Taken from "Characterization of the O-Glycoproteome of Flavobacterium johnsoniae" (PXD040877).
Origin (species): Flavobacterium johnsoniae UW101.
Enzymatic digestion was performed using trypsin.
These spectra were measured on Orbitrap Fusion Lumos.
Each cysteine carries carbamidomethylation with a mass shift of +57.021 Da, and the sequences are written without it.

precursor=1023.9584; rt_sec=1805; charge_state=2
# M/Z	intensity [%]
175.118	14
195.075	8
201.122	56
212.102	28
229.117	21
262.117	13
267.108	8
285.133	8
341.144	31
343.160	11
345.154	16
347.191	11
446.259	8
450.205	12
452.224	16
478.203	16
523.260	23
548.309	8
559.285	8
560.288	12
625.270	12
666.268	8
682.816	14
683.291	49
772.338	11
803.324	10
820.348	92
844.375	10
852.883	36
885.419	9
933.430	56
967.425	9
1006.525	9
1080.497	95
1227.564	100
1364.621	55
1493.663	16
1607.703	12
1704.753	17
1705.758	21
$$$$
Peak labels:
y(1)+ +R	175.12
y(4)+ +GGY	452.22
y(5)+ +A	523.26
y(8)+ +LHC	933.43
y(9)+ +F	1080.50
y(12)+ +EHF	1493.66
y(13)+ +N	1607.70
y(14)+ +P	1704.75
y(14)++	852.88
b(2)+ +DI	229.12
b(3)+ +N	343.16
b(6)+ +PNE	683.29
b(7)+ +H	820.35
b(8)+ +F	967.43
b(10)+ +FL	1227.56
b(11)+ +H	1364.62
b(11)++	682.82
y(14)-NH3++	844.38
b(6)-NH3+	666.27
b(7)-NH3+	803.32
a(2)+	201.12
internal NP	212.10
internal EH	267.11
internal HF	285.13
internal PNE	341.14
internal PNEH	478.20
internal PNEHF	625.27
internal PNEHFF	772.34
y(14)+ isotope	1705.76
Candidate: DINPNEHFFLHCAGGYR
Confidence: 99%
Modified residues: only the fixed ones; Error: -7.0 ppm; Explained intensity: 88%; Cleavages seen: 13 of 16; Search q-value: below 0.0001; Source protein: Beta-lactamase domain protein (Fjoh_4881, A5FA92); Protein positions: 411-427; Observed mass: 2045.902 Da; Residues whose order the peaks leave open: D1-I2, G14-Y16